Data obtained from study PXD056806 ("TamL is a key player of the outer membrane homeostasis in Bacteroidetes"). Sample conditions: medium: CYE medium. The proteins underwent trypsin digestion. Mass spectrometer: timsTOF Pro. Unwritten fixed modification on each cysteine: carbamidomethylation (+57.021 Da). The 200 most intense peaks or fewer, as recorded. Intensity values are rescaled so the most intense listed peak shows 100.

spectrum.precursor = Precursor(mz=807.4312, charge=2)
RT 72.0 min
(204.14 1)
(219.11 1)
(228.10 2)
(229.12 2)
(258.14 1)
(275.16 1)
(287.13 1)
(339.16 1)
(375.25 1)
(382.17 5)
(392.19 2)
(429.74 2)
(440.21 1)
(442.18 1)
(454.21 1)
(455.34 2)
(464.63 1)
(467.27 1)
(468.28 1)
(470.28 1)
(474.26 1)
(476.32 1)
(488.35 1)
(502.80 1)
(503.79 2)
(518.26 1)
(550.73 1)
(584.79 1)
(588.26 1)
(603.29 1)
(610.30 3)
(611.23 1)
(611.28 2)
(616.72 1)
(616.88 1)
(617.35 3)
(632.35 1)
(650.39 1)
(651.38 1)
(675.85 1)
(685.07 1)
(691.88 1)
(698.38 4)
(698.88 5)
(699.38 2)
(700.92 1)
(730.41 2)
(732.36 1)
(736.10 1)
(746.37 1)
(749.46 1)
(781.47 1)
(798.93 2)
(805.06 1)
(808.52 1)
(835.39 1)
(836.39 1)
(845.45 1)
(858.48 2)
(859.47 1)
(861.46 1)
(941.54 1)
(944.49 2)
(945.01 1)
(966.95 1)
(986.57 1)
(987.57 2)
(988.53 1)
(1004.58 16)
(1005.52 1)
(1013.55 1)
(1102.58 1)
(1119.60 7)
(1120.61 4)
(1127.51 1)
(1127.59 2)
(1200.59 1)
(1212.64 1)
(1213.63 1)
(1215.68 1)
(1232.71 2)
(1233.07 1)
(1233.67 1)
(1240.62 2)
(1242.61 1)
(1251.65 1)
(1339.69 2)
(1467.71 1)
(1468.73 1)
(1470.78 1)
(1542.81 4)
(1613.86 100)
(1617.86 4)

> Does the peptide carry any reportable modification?
No modifications to list.

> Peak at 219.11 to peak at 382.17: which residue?
Gap: 163.06 | Match: tyrosine (Y) | Residue mass: 163.06

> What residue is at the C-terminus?
K = lysine.

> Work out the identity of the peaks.
p 1613.86; y8 1004.58; y9 1119.60; y11++ isotope 698.88; b3 382.17; y12 1542.81; y11++ 698.38; y9 isotope 1120.61; b5 610.30; b11 1339.69; p-NH3++ 798.93; b10 1240.62; y10 1232.71; y10-NH3 1215.68; b2 219.11; y8-H2O 986.57; y8++ 502.80; y5 650.39; y9-NH3 1102.58; int. PEKY 518.26

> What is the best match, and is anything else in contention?
- AFYLDPEKYLVQK, 99%